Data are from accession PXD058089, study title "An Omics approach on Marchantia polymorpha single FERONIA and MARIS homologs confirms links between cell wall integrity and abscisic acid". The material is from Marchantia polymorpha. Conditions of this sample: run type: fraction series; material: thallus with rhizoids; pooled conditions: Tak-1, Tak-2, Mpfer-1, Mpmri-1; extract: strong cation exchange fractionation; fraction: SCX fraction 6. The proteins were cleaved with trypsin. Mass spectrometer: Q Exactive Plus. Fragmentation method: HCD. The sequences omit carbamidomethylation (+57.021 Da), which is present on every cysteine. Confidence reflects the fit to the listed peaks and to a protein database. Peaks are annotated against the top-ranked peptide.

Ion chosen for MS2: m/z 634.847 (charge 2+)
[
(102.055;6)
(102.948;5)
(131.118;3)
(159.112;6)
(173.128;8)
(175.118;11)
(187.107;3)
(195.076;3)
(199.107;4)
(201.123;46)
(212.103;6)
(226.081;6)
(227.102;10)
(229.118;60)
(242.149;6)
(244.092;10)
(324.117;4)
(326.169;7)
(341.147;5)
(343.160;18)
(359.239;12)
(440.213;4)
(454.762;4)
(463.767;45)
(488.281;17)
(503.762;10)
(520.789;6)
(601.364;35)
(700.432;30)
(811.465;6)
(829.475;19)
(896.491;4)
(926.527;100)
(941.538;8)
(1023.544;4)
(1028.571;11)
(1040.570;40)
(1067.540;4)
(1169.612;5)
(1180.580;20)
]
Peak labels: 102.055 (imm E), 175.118 (y1), 199.107 (internal PE-CO), 201.123 (a2), 212.103 (internal NP), 226.081 (internal EN-H2O), 227.102 (internal PE), 229.118 (b2), 244.092 (internal EN), 326.169 (internal PEV), 341.147 (internal ENP), 343.160 (b3), 359.239 (y3), 440.213 (b4), 454.762 (y8-H2O^2), 463.767 (y8^2), 488.281 (y4), 520.789 (y9^2), 601.364 (y5), 700.432 (y6), 811.465 (y7-H2O), 829.475 (y7), 926.527 (y8), 1023.544 (y9-NH3), 1040.570 (y9), 1169.612 (y10)
Candidates:
#1 VENPEVLEAIR (prob. 0.99)
Formula: C55H93N15O19; Bonds covered: 9 of 10; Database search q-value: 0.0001; Observed mass: 1267.679 Da